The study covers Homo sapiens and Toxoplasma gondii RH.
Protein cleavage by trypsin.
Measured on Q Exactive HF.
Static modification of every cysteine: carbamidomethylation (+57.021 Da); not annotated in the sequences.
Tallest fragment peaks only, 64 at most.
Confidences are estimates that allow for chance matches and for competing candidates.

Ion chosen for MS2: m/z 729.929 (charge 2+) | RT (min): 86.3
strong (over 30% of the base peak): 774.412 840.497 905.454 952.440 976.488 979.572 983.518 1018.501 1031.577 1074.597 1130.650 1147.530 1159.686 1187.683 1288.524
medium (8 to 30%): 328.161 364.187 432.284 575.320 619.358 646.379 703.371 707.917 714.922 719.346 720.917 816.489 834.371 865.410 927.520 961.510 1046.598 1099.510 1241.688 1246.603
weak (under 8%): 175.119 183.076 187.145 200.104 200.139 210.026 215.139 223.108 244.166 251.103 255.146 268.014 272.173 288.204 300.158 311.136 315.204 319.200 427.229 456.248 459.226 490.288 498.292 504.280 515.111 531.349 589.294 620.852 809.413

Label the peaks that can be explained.
175.119: y1 +R | 272.173: y2 +P | 840.497: y8 | 251.103: b2 +SY | 364.187: b3 +L | 619.358: b5 +VR | 961.510: b9 | 1074.597: b10 +I | 1187.683: b11 +I | 255.146: y2-NH3 | 979.572: y9-NH3 | 490.288: y9-NH3 2+ | 223.108: a2 | 1046.598: a10 | 1159.686: a11 | 720.917: precursor-H2O 2+ | 456.248: int. PSTGI

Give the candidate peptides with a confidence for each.
1. SYLVRPSTGIIPR [firm, 99%]
Probable second peptide in the scan: AQQVSQGLDVLTAK, 2+, precursor 729.40. Ions: 200.104: b2 | 319.200: y3 | 328.161: b3 | 427.229: b4 | 432.284: y4 | 531.349: y5 | 646.379: y6 | 816.489: y8 | 1031.577: y10 | 1130.650: y11